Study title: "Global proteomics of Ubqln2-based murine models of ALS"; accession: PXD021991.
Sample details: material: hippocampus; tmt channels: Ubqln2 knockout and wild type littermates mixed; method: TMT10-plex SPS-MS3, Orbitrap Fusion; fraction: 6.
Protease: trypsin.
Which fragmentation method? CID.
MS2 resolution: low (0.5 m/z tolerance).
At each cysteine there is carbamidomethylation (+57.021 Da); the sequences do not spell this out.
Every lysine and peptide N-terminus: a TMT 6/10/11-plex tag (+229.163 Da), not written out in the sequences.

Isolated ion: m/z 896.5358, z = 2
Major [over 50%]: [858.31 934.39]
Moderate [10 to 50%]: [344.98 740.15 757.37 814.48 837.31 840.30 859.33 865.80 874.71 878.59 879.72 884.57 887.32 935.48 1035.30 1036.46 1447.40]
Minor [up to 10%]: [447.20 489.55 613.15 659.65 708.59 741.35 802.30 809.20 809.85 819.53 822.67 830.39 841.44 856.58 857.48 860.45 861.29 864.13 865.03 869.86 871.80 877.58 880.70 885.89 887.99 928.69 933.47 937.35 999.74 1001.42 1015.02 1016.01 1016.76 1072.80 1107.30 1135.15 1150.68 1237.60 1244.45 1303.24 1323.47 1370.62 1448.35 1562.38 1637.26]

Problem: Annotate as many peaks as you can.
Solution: 447.20 = y2 +AK; 740.15 = y5 +PPV; 837.31 = y6 +P; 934.39 = y7 +P; 1035.30 = y8 +T; 1237.60 = y10 +TT; 1447.40 = y12 +PL; 344.98 = b1 +D; 757.37 = b5; 858.31 = b6 +T; 840.30 = b6-18; 937.35 = b7-18; 887.32 = p-18^2; 741.35 = y5 iso1; 841.44 = b6-18 iso1; 859.33 = b6 iso1; 935.48 = y7 iso1; 1448.35 = y12 iso1

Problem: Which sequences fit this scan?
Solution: DPLTTTPPPPVAK - high

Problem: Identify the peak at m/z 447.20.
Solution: Identity of m/z 447.20: y2 - the last 2 residues (AK), charge 1+.

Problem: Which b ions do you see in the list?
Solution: b1, b5 and b6.

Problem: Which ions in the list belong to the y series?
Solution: y2, y5, y6, y7, y8, y10 and y12.